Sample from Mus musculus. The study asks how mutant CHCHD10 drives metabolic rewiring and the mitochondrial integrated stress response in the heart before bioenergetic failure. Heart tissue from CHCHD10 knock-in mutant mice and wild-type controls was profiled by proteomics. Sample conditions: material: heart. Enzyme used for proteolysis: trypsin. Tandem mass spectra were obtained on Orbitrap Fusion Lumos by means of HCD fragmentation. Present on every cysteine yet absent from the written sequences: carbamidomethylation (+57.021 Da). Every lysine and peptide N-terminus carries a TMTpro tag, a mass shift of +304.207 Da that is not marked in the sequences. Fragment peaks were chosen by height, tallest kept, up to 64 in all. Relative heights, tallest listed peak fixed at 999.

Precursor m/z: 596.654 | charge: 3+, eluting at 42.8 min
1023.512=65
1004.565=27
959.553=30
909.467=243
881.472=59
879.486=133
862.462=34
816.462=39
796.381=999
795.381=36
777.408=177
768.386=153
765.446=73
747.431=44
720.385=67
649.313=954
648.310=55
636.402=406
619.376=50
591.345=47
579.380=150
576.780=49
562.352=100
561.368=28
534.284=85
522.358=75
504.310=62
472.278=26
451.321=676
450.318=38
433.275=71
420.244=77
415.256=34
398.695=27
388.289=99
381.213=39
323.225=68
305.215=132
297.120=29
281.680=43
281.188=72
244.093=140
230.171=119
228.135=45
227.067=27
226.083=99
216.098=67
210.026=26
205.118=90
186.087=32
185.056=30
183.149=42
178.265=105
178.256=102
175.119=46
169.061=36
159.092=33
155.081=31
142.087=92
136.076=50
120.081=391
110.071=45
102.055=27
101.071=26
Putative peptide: DNDFINEGQK 0.50; or DNDFLNEGQK 0.50
Precursor neutral mass: 1786.940 Da
Annotation (first sequence):
imm. Q 101.071
imm. E 102.055
imm. F 120.081
internal-GQ 186.087
internal-NE-CO 216.098
internal-NE-H2O 226.083
internal-IN 228.135
internal-NE 244.093
y2-NH3++ 281.680
tag ion 305.215
b1 420.244
y1 451.321
b2 534.284
y2-H2O 561.368
y2-NH3 562.352
y2 579.380
y3-NH3 619.376
y3 636.402
b3 649.313
y4-H2O 747.431
y4 765.446
a4 768.386
b4 796.381
y5-NH3 862.462
y5 879.486
a5 881.472
b5 909.467
b6 1023.512